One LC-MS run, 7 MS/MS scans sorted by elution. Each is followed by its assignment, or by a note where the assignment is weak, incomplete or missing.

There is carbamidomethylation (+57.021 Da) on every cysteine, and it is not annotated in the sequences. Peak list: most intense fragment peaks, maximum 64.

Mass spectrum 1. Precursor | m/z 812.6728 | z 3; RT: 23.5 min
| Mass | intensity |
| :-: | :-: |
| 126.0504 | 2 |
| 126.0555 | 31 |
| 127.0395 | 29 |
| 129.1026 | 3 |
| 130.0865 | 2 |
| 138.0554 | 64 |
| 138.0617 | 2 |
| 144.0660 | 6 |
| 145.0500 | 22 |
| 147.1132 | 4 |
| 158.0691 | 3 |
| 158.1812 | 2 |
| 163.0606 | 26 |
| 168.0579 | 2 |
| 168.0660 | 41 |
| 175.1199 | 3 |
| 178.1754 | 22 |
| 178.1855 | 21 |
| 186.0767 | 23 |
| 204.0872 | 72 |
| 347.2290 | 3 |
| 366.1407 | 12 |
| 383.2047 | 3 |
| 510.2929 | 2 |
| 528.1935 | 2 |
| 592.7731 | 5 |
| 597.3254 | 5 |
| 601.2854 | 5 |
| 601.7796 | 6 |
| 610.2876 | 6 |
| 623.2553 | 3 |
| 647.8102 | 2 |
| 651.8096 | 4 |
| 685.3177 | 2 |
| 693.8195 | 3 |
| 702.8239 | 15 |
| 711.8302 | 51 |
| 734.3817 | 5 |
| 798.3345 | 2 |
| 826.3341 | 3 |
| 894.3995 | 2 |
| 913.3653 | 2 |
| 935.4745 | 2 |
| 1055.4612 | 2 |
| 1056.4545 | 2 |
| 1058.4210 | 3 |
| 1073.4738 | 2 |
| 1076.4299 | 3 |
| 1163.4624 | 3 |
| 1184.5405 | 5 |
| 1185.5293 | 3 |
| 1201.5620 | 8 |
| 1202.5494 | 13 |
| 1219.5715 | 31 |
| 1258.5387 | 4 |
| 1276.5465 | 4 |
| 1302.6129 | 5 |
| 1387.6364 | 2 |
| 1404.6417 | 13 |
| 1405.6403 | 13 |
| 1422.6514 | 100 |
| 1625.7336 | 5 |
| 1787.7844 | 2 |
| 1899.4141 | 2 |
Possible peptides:
  ENQN(+1216.42)HSYSLK [probable]
Fragment matches: 129.1026 -> y_1-H2O | 130.0865 -> y_1-NH3 | 138.0554 -> ox HexNAc fragment | 144.0660 -> ox HexNAc fragment | 147.1132 -> y_1 | 168.0660 -> ox HexNAc-2H2O | 186.0767 -> ox HexNAc-H2O | 204.0872 -> ox HexNAc | 347.2290 -> y_3 | 366.1407 -> ox HexHexNAc | 510.2929 -> y_4 | 528.1935 -> ox Hex2HexNAc | 597.3254 -> y_5 | 610.2876 -> Y0 2+ | 623.2553 -> b_5 | 711.8302 -> Y1 2+ | 734.3817 -> y_6 | 894.3995 -> Y3 2+ | 1055.4612 -> b_9-H2O | 1073.4738 -> b_9 | 1219.5715 -> Y0 | 1422.6514 -> Y1 | 1625.7336 -> Y2 | 1787.7844 -> Y3

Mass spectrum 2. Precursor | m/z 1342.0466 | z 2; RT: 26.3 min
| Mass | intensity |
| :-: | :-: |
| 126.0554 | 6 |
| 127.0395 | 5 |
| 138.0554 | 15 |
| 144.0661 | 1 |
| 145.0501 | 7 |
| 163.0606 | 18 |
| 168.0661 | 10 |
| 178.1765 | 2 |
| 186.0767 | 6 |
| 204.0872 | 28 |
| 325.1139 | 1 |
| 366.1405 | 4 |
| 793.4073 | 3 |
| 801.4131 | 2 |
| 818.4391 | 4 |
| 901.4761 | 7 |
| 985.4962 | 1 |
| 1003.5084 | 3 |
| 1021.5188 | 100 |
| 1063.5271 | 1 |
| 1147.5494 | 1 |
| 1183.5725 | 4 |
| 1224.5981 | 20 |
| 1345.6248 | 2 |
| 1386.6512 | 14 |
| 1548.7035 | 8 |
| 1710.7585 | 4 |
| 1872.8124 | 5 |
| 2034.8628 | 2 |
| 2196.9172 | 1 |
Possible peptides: unidentified

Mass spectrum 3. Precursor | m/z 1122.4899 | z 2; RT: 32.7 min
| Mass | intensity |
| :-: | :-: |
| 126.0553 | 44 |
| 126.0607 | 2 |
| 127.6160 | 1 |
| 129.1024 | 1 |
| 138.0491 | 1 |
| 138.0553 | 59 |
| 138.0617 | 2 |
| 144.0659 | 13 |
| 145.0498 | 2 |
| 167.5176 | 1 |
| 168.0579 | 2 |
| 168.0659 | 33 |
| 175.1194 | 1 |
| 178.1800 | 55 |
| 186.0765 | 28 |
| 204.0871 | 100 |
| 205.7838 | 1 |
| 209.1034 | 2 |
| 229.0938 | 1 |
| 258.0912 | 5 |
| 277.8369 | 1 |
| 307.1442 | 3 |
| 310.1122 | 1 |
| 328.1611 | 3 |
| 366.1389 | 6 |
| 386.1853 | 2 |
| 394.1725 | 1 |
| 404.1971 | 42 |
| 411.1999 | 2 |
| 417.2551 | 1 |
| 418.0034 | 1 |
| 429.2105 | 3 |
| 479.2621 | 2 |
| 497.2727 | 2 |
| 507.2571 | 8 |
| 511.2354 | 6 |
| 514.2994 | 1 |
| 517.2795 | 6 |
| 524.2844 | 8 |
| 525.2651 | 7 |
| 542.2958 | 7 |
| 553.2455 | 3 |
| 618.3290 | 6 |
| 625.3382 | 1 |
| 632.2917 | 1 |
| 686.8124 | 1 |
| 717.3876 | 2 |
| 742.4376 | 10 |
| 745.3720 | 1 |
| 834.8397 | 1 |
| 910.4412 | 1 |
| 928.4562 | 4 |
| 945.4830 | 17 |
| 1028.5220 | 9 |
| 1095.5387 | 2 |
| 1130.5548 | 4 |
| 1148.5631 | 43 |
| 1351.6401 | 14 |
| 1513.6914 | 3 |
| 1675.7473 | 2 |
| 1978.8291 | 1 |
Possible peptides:
  GGN(+1298.48)VTLPCK [probable]
Fragment matches: 129.1024 -> y_1-H2O | 138.0553 -> ox HexNAc fragment | 144.0659 -> ox HexNAc fragment | 168.0659 -> ox HexNAc-2H2O | 186.0765 -> ox HexNAc-H2O | 204.0871 -> ox HexNAc | 229.0938 -> b_3 | 258.0912 -> int PC | 307.1442 -> y_2 | 328.1611 -> b_4 | 366.1389 -> ox HexHexNAc | 386.1853 -> y_3-H2O | 404.1971 -> y_3 | 411.1999 -> b_5-H2O | 429.2105 -> b_5 | 514.2994 -> a_6 | 517.2795 -> y_4 | 524.2844 -> b_6-H2O | 525.2651 -> b_6-NH3 | 542.2958 -> b_6 | 618.3290 -> y_5 | 945.4830 -> Y0 | 1148.5631 -> Y1 | 1351.6401 -> Y2 | 1513.6914 -> Y3 | 1675.7473 -> Y4

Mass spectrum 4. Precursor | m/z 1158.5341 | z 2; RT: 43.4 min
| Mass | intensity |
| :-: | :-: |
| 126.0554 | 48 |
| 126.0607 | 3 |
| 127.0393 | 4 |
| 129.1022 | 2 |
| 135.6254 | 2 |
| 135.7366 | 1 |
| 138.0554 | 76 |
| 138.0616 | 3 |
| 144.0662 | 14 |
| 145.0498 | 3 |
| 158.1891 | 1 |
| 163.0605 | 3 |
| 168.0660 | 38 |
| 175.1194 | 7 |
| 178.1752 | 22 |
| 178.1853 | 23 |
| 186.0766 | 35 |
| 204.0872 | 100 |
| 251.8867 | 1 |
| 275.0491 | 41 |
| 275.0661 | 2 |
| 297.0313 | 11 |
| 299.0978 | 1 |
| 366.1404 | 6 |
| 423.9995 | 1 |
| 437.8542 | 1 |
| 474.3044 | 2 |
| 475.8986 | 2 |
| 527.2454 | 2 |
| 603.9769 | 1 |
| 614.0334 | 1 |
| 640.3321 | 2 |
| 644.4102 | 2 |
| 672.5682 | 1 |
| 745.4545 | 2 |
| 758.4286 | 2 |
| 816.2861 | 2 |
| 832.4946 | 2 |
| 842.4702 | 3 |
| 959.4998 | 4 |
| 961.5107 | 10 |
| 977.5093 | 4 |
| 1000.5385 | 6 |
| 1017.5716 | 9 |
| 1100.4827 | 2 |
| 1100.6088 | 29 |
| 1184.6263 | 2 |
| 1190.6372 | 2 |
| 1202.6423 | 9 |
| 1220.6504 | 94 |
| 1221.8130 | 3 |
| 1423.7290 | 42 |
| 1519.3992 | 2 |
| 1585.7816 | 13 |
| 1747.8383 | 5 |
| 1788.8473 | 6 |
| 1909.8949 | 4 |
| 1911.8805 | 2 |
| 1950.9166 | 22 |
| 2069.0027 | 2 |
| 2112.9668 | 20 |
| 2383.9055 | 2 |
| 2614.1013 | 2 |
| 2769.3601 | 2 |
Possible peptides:
  AN(+1298.48)STGILSVR [probable]
Fragment matches: 138.0554 -> ox HexNAc fragment | 144.0662 -> ox HexNAc fragment | 168.0660 -> ox HexNAc-2H2O | 175.1194 -> y_1 | 186.0766 -> ox HexNAc-H2O | 204.0872 -> ox HexNAc | 366.1404 -> ox HexHexNAc | 474.3044 -> y_4 | 527.2454 -> b_6-NH3 | 640.3321 -> b_7-NH3 | 644.4102 -> y_6 | 745.4545 -> y_7 | 832.4946 -> y_8 | 1017.5716 -> Y0 | 1220.6504 -> Y1 | 1423.7290 -> Y2 | 1585.7816 -> Y3 | 1747.8383 -> Y4 | 1909.8949 -> Y5

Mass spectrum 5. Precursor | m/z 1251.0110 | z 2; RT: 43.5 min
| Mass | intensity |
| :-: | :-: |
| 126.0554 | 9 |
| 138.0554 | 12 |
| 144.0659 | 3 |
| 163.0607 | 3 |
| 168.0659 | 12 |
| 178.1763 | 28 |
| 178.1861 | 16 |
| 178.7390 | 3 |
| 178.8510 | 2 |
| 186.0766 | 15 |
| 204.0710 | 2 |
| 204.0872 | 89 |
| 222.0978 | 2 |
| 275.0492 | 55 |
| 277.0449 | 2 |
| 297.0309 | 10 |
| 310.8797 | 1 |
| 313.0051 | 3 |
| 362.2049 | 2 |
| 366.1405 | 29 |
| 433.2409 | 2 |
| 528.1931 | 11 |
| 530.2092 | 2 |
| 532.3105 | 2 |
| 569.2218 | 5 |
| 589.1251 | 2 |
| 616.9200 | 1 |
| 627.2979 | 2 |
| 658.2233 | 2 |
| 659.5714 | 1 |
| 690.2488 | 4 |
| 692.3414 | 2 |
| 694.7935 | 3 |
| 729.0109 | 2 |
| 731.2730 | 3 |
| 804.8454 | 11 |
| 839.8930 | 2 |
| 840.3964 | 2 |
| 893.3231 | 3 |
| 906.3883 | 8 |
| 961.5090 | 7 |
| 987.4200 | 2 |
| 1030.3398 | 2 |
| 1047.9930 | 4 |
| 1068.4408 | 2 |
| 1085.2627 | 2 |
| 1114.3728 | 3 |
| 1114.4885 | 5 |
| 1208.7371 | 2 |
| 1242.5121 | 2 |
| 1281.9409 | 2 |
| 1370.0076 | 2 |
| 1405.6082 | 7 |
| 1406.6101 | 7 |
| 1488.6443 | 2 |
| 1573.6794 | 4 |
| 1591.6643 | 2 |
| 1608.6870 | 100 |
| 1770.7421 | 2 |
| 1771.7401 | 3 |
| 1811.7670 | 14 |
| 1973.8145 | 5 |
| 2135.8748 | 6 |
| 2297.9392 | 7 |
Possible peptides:
  DYGN(+1095.40)YTCVATNK [probable]
Fragment matches: 138.0554 -> ox HexNAc fragment | 144.0659 -> ox HexNAc fragment | 168.0659 -> ox HexNAc-2H2O | 186.0766 -> ox HexNAc-H2O | 204.0872 -> ox HexNAc | 362.2049 -> y_3 | 366.1405 -> ox HexHexNAc | 433.2409 -> y_4 | 528.1931 -> ox Hex2HexNAc | 532.3105 -> y_5 | 692.3414 -> y_6 | 804.8454 -> Y1 2+ | 906.3883 -> Y2 2+ | 987.4200 -> Y3 2+ | 1068.4408 -> Y4 2+ | 1405.6082 -> Y0 | 1406.6101 -> Y0 isotope | 1608.6870 -> Y1 | 1811.7670 -> Y2 | 1973.8145 -> Y3 | 2135.8748 -> Y4 | 2297.9392 -> Y5

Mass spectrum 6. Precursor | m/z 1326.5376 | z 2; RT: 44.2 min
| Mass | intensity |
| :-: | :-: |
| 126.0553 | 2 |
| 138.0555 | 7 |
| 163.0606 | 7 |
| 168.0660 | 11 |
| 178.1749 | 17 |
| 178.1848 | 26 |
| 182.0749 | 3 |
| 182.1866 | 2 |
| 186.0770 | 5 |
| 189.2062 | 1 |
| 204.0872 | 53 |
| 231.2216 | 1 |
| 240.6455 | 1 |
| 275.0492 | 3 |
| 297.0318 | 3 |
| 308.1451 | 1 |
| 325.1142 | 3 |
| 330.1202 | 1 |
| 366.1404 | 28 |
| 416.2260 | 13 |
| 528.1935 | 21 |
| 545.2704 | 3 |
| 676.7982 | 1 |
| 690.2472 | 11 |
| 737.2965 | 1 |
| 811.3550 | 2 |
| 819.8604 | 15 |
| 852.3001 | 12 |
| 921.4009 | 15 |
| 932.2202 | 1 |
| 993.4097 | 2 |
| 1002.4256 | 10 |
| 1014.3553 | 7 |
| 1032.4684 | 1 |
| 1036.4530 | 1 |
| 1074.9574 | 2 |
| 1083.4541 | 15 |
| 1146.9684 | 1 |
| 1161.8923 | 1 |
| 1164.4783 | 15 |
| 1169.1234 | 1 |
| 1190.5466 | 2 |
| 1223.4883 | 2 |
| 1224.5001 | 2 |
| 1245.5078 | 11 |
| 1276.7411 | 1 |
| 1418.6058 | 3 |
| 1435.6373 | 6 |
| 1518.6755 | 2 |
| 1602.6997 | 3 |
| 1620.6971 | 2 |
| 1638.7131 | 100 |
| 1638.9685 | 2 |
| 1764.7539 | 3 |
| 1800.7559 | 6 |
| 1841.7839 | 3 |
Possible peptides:
  M(+15.99)N(+1200.43)GTEMNLEPGSR [probable]
Fragment matches: 138.0555 -> ox HexNAc fragment | 168.0660 -> ox HexNAc-2H2O | 186.0770 -> ox HexNAc-H2O | 204.0872 -> ox HexNAc | 366.1404 -> ox HexHexNAc | 416.2260 -> y_4 | 528.1935 -> ox Hex2HexNAc | 545.2704 -> y_5 | 1002.4256 -> Y2+Fuc 2+ | 1032.4684 -> y_9 | 1190.5466 -> y_11 | 1800.7559 -> Y1+Fuc

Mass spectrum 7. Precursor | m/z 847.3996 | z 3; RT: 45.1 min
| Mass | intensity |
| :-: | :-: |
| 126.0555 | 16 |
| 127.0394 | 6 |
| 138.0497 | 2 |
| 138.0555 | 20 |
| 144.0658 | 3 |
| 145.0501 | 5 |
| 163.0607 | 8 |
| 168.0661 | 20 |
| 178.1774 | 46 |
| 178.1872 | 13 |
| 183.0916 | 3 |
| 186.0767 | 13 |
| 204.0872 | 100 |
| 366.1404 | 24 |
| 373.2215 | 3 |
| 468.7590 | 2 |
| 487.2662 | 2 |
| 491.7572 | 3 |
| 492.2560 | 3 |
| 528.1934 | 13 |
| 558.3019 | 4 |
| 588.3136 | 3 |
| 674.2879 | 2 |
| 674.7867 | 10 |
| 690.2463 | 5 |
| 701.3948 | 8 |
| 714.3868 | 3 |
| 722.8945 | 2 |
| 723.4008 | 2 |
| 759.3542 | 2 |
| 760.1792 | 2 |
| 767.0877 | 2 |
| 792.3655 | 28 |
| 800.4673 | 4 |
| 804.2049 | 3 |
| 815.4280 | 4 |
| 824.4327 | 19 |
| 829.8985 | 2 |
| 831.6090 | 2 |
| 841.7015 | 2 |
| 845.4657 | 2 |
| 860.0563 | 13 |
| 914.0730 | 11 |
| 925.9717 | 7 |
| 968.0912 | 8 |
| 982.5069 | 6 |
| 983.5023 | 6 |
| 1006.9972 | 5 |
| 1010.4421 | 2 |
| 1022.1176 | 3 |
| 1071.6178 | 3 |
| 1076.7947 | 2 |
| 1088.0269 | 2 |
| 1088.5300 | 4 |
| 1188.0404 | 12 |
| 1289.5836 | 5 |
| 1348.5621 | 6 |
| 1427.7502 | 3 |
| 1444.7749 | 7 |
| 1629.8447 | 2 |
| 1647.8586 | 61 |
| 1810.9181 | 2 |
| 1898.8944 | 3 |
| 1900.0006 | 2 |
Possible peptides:
  AN(+1095.40)STGTLVITNPTR [probable]
Fragment matches: 138.0555 -> ox HexNAc fragment | 144.0658 -> ox HexNAc fragment | 168.0661 -> ox HexNAc-2H2O | 186.0767 -> ox HexNAc-H2O | 204.0872 -> ox HexNAc | 366.1404 -> ox HexHexNAc | 373.2215 -> y_3 | 487.2662 -> y_4 | 528.1934 -> ox Hex2HexNAc | 588.3136 -> y_5 | 701.3948 -> y_6 | 722.8945 -> Y0 2+ | 723.4008 -> Y0 2+ isotope | 800.4673 -> y_7 | 824.4327 -> Y1 2+ | 925.9717 -> Y2 2+ | 1006.9972 -> Y3 2+ | 1071.6178 -> y_10 | 1088.0269 -> Y4 2+ | 1088.5300 -> Y4 2+ isotope | 1444.7749 -> Y0 | 1647.8586 -> Y1

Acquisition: Experimental condition: organism: Mus musculus; material: brain; treatment: fucosidase. Proteolysis: trypsin. Instrument used: Orbitrap Fusion Lumos. Fragmentation used: HCD.